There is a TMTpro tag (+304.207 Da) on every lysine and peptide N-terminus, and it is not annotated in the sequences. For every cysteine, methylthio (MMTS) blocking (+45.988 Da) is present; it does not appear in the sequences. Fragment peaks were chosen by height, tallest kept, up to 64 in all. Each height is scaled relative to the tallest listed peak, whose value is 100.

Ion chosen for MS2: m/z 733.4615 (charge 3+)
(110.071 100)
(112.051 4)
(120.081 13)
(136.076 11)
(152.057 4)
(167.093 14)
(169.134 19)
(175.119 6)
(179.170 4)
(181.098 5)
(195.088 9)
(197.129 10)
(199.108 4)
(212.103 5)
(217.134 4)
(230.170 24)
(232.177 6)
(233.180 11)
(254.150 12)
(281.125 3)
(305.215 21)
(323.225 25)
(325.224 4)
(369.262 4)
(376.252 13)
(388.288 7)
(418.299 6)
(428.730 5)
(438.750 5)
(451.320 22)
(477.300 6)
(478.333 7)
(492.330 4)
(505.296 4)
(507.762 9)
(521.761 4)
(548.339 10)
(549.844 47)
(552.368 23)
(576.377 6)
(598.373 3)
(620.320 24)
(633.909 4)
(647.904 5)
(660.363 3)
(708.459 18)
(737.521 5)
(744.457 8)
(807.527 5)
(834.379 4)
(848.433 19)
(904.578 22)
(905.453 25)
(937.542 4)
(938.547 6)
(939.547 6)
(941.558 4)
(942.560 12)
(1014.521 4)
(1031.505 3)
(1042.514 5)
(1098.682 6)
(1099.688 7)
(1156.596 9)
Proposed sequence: KVFDPVPVGVTK (confidence 99%)
Formula: C85[13C]21H175N17[15N]6O25
Calculated mass: 2197.3656 Da
Intensity explained: 31%
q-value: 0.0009
Taxon: Homo sapiens
What each peak is:
immonium F: 120.081
PVG internal: 254.150
intact tag: 305.215
b1++: 369.262
y1: 451.320
b3++: 492.330
b4++: 549.844
y2: 552.368
b5++: 598.373
b6++: 647.904
y4: 708.459
b1: 737.521
y5: 807.527
y6: 904.578
b4: 1098.682
precursor++: 1099.688

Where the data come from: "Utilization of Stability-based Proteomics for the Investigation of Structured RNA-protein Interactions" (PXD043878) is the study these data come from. Taxonomy: Homo sapiens. For digestion, trypsin was used. Acquired on Orbitrap Exploris 480 with HCD.